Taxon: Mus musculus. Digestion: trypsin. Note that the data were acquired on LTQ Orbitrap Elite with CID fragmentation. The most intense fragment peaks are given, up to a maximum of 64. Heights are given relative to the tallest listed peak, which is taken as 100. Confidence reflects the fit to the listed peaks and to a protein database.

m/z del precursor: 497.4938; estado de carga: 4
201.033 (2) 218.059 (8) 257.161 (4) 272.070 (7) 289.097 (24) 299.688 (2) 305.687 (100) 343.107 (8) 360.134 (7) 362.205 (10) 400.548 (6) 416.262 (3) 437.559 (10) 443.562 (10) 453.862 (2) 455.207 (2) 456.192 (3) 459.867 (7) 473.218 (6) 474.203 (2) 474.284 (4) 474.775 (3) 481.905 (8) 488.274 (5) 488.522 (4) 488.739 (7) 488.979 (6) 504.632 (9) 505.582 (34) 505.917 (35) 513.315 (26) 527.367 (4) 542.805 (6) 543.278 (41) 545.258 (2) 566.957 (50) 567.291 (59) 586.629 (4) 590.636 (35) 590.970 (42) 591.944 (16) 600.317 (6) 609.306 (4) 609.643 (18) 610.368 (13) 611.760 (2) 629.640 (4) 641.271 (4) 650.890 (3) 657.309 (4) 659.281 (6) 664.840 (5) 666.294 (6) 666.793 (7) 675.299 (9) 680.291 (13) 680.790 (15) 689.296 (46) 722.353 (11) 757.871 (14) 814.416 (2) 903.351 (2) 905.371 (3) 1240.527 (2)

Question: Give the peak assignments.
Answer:
mz,ion
416.262,y3+ +LQR
513.315,y4+ +P
257.161,y4++
610.368,y5+ +P
305.687,y5++
542.805,y9++
362.205,y9+++
600.317,y10++ +D
400.548,y10+++
664.840,y11++ +E
443.562,y11+++
722.353,y12++ +D
481.905,y12+++
757.871,y13++ +A
505.582,y13+++
814.416,y14++ +L
543.278,y14+++
566.957,y15+++ +A
590.636,y16+++ +A
609.643,y17+++ +G
218.059,b2+ +C[Carbamidomethyl]G
289.097,b3+ +A
360.134,b4+ +A
473.218,b5+ +L
659.281,b7+ +AD
903.351,b9+ +ED
1240.527,b12+ +HSL
689.296,b13++ +H
459.867,b13+++
455.207,b5-H2O+
641.271,b7-H2O+
611.760,b12-H2O++
680.291,b13-H2O++
505.917,y13+++ isotope
567.291,y15+++ isotope
590.970,y16+++ isotope
680.790,b13-H2O++ isotope

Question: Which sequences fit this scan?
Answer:
1. C[Carbamidomethyl]GAALADEDHSLHPPLQR (confidence 90%)

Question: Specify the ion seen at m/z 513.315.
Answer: m/z 513.315 is y4+: the last 4 residues (PLQR), charge 1+.

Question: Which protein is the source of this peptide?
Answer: WD repeat and FYVE domain-containing protein 3 (Wdfy3, Q6VNB8), residues 908 to 925.

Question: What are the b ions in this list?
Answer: b2, b3, b4, b5, b7, b9, b12 and b13.